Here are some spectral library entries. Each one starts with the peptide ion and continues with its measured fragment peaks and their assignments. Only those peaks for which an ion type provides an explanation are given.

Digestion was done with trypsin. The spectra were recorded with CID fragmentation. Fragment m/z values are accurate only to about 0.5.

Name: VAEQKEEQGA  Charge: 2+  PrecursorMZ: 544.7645
- 171.0	13 b2
- 257.0	9 y3-H2O
- 275.0	10 y3
- 300.1	16 b3
- 428.1	25 b4
- 450.8	45 y8-H2O^2
- 459.8	51 y8^2
- 471.8	54 b8^2
- 495.2	20 y9^2
- 500.3	39 b9^2
- 515.2	7 y5-H2O
- 533.1	11 y5
- 536.0	100 precursor-H2O^2
- 556.2	5 b5
- 643.3	6 y6-H2O
- 661.3	41 y6
- 662.3	12 y6+i
- 685.4	11 b6
- 772.3	18 y7-NH3
- 773.4	6 y7-NH3+i
- 789.4	46 y7
- 790.4	7 y7+i
- 814.3	37 b7
- 815.4	10 b7+i
- 900.5	5 y8-H2O
- 918.4	40 y8
- 919.5	19 y8+i
- 942.4	36 b8
- 943.4	12 b8+i
- 972.4	5 y9-NH3
- 989.5	12 y9
Confidence: confident, 99%

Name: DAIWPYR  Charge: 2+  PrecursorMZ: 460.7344
- 186.9	7 b2
- 272.1	6 a3
- 300.1	33 b3
- 367.6	44 y5^2
- 435.2	39 y3
- 451.4	72 precursor-H2O^2
- 486.1	12 b4
- 621.3	100 y4
- 622.3	7 y4+i
- 734.3	12 y5
Confidence: fairly confident, 90%

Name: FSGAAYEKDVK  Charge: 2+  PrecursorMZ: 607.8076
- 207.1	4 a2
- 228.1	4 y2-H2O
- 246.1	32 y2
- 274.1	4 b3-H2O
- 434.2	5 b5
- 489.3	9 y4
- 490.6	17 y9^2
- 534.4	21 y10^2
- 569.3	4 a6
- 598.9	58 precursor-H2O^2
- 618.4	5 y5
- 726.3	8 b7
- 781.4	21 y6
- 782.4	5 y6+i
- 852.5	22 y7
- 853.5	9 y7+i
- 854.4	4 b8
- 923.5	5 y8
- 924.6	4 y8+i
- 951.4	8 b9-H2O
- 969.4	100 b9
- 970.5	47 b9+i
- 980.5	17 y9
- 981.4	11 y9+i
- 1068.4	20 b10
- 1069.5	12 b10+i
Confidence: confident, 99%